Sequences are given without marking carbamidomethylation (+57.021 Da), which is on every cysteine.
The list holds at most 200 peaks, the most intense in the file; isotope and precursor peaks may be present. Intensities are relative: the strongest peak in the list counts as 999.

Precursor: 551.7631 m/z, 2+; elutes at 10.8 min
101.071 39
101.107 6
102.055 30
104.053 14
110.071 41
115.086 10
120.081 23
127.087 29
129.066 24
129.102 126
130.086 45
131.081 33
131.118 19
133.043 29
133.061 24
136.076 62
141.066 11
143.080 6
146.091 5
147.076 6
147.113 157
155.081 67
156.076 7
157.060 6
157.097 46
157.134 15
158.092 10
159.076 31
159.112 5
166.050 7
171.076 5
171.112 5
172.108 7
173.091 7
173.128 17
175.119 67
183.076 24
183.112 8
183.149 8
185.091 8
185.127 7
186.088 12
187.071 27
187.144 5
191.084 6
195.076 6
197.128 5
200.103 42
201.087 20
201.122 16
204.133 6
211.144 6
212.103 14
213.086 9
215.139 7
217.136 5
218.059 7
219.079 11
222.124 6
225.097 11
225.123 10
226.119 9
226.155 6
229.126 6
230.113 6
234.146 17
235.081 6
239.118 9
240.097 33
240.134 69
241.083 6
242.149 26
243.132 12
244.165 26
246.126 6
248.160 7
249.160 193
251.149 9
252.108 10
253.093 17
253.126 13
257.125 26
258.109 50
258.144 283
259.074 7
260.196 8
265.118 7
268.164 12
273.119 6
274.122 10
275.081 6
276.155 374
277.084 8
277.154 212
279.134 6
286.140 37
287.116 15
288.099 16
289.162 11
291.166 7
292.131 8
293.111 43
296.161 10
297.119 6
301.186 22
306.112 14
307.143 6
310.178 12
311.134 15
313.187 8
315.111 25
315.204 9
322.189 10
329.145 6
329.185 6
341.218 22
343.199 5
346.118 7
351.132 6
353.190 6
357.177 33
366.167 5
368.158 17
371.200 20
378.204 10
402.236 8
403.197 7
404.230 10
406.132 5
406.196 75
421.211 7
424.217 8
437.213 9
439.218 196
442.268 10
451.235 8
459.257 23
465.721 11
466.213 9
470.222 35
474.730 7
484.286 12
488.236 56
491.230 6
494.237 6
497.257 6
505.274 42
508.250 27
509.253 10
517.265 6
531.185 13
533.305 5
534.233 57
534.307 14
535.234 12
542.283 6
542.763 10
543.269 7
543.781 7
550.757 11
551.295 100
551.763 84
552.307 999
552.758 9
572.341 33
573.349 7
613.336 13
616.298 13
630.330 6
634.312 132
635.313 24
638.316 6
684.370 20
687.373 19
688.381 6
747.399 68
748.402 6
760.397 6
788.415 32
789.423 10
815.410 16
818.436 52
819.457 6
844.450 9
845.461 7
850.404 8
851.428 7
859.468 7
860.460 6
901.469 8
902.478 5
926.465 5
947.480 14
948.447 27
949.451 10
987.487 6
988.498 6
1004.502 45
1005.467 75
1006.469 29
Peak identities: {"147.11": "y1 +K", "244.17": "y2 +P", "301.19": "y3 +G", "402.24": "y4 +T", "459.26": "y5 +G", "572.34": "y6 +L", "687.37": "y7 +D", "788.42": "y8 +T", "948.45": "y9 +C", "474.73": "y9++", "1005.47": "y10 +G", "155.08": "b2 +PG", "315.11": "b3 +C", "531.19": "b5 +TD", "129.10": "y1-H2O", "130.09": "y1-NH3", "226.16": "y2-H2O", "465.72": "y9-H2O++", "466.21": "y9-NH3++", "494.24": "y10-H2O++", "127.09": "a2", "287.12": "a3", "542.76": "precursor-H2O++", "551.76": "precursor++", "101.11": "immonium K", "133.04": "immonium C(cam)", "543.27": "precursor-H2O++ 13C", "573.35": "y6 13C", "688.38": "y7 13C", "789.42": "y8 13C", "949.45": "y9 13C", "1006.47": "y10 13C"}
Assignment: PGCTDLGTGPK (prob. 0.99)
Molecular formula: C45H75N13O17S; Precursor mass error: -0.7 ppm; Intensity explained: 16%; Cleavages seen: 10 of 10; Neutral mass: 1101.512 Da; Order not fixed by the main ion series: none

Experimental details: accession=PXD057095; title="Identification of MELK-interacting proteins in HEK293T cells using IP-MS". The sample was prepared from Homo sapiens. Sample details: strain: HEK293T; material: cell lysate; extract: anti-FLAG immunoprecipitate, 3×FLAG peptide eluate; time: 48 h after transfection. Enzyme: trypsin. Fragmentation was carried out by HCD, with Q Exactive HF as the instrument.